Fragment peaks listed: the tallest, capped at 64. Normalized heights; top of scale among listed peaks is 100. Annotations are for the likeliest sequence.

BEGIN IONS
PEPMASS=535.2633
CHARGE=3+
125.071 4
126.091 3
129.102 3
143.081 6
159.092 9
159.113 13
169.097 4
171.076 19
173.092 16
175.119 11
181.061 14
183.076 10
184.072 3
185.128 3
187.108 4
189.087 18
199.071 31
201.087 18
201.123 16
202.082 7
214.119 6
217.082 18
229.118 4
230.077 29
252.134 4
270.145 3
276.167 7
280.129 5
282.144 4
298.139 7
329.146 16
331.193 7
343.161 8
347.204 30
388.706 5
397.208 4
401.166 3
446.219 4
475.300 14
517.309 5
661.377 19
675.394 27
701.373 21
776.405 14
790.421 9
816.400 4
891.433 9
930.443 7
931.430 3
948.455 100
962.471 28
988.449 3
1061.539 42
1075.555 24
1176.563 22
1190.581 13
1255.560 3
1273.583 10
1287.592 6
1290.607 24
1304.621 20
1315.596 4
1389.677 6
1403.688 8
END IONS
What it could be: none found

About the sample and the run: The sample analysed here came from Homo sapiens. The protease used was trypsin. The spectra were recorded on Orbitrap Exploris 480. The software merged each recognised isotope cluster into one peak at charge 1.